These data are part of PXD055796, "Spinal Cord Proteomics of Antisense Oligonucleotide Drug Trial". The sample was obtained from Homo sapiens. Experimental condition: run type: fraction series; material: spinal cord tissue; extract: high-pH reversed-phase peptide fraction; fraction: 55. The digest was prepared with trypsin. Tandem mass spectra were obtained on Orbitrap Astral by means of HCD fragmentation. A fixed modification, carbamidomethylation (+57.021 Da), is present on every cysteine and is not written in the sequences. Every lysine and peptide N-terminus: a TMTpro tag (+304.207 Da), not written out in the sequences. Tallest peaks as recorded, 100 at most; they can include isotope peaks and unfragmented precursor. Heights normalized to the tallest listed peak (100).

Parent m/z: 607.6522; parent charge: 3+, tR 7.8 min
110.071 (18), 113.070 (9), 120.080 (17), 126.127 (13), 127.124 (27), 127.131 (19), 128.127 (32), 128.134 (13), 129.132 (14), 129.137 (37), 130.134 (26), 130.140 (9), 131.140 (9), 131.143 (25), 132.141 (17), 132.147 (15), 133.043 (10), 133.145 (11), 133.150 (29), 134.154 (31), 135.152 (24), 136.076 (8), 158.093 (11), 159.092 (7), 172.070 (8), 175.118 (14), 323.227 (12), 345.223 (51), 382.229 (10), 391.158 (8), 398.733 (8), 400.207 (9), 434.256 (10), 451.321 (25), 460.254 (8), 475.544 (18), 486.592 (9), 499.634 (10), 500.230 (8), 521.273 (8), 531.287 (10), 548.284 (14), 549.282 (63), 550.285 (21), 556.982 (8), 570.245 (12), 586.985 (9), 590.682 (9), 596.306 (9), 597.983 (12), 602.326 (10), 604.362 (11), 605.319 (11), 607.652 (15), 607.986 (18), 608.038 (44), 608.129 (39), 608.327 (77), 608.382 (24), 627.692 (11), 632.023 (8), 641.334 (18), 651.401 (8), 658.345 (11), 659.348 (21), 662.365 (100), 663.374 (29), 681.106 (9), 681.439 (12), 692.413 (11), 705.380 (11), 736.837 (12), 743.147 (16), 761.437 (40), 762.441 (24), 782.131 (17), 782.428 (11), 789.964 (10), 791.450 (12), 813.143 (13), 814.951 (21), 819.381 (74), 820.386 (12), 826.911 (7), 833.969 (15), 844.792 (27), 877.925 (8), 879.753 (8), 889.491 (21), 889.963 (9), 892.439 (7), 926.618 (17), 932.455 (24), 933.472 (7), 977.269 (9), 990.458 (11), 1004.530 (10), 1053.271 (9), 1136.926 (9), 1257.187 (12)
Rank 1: EDLVQICGAADGIR
Assignment confidence: 0.99
Modified residues: only the fixed ones | Error: -4.1 ppm | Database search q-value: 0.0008 | Source protein: Upstream-binding protein 1 (UBP1, Q9NZI7) | Protein positions: 403-416 | Species: Homo sapiens | Measured neutral mass: 1819.935 Da
Fragment assignments: 126.127 reporter | 127.124 reporter | 127.131 reporter | 128.127 reporter | 128.134 reporter | 129.132 reporter | 129.137 reporter | 130.134 reporter | 130.140 reporter | 131.140 reporter | 131.143 reporter | 132.141 reporter | 132.147 reporter | 133.043 immonium C(cam) | 133.145 reporter | 133.150 reporter | 134.154 reporter | 135.152 reporter | 158.093 y1-17 | 175.118 y1 | 345.223 y3 | 434.256 b1 | 460.254 y4 | 531.287 y5 | 549.282 b2 | 550.285 b2 M+1 | 602.326 y6 | 607.652 parent(3+) | 607.986 parent(3+) M+1 | 641.334 y7-18 | 659.348 y7 | 662.365 b3 | 663.374 b3 M+1 | 761.437 b4 | 762.441 b4 M+1 | 819.381 y8 | 820.386 y8 M+1 | 889.491 b5 | 932.455 y9